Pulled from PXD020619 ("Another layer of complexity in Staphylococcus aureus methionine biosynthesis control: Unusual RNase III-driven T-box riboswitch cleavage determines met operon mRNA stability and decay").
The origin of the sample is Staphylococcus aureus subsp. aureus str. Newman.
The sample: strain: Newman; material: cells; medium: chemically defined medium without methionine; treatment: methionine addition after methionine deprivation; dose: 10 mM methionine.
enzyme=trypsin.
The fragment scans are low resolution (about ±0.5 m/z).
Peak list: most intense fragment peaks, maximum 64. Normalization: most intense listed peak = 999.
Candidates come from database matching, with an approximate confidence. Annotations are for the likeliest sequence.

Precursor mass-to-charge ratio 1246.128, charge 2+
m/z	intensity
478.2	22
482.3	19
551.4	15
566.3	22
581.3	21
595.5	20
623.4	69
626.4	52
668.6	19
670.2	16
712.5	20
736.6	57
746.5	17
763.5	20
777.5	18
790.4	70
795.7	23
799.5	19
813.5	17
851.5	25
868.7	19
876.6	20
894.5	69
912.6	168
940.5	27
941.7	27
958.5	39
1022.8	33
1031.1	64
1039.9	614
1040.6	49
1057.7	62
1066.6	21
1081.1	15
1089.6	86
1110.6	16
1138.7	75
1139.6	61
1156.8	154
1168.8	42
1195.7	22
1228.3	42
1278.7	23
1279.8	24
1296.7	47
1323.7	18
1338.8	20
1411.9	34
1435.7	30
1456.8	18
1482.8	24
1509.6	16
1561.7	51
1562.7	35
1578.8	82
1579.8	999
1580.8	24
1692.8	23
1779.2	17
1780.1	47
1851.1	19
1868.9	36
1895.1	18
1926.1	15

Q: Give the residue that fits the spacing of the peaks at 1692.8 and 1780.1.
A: The step is 87.3; serine (S) has residue mass 87.0 and matches it.

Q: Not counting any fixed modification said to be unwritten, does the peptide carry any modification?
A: Yes, it carries a heavy SILAC label on K24.

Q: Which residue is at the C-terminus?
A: It is lysine (K).

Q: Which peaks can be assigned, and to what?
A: 566.3: y5, 623.4: y6, 736.6: y7, 851.5: y8, 1039.9: y10, 1168.8: y11, 1296.7: y12, 1411.9: y13, 1482.8: y14, 1579.8: y15, 1692.8: y16, 1780.1: y17, 1089.6: y21++, 712.5: b7, 912.6: b9, 1195.7: b12, 1323.7: b13, 1868.9: b18, 1926.1: b19, 1022.8: y10-NH3, 1278.7: y12-H2O, 1279.8: y12-NH3, 894.5: b9-H2O, 1851.1: b18-H2O, 1580.8: y15 M+1

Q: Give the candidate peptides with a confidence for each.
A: ITVVPSDSIPADQEGMDIGPNTVK[Label:13C(6)15N(2)]
Assignment confidence: 0.99

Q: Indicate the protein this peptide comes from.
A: Phosphoglycerate kinase (pgk, A6QF82), residues 280 to 303.